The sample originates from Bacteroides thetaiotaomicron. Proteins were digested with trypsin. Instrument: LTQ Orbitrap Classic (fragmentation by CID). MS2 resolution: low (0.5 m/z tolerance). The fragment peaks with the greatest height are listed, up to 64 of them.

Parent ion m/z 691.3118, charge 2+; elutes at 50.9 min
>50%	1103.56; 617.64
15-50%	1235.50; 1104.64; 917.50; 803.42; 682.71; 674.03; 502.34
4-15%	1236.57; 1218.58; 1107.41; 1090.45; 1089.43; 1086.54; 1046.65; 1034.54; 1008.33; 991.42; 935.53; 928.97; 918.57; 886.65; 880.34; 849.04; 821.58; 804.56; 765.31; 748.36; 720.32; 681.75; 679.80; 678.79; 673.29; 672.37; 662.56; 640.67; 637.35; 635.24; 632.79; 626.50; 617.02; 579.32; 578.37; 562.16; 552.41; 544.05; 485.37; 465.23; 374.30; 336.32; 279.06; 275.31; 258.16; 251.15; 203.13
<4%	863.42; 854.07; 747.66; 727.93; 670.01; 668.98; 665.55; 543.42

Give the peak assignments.
  275.31 y2
  374.30 y3
  502.34 y4
  803.42 y6
  917.50 y7
  1046.65 y8
  1103.56 y9
  552.41 y9^2
  617.64 y10^2
  279.06 b2
  336.32 b3
  465.23 b4
  579.32 b5
  765.31 b6
  880.34 b7
  1008.33 b8
  1107.41 b9
  1235.50 b10
  258.16 y2-NH3
  485.37 y4-NH3
  1086.54 y9-NH3
  562.16 b5-NH3
  748.36 b6-NH3
  863.42 b7-NH3
  991.42 b8-NH3
  1089.43 b9-H2O
  1090.45 b9-NH3
  1218.58 b10-NH3
  251.15 a2
  682.71 precursor-H2O^2
  804.56 y6 iso1
  918.57 y7 iso1
  1104.64 y9 iso1
  1236.57 b10 iso1

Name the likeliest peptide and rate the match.
FMGENWDQVQK (prob. 99%)

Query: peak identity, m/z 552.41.
The ion at m/z 552.41 is y9^2, corresponding to the last 9 residues (GENWDQVQK), charge 2+.

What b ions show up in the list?
b2, b3, b4, b5, b6, b7, b8, b9 and b10.

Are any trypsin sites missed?
No missed sites.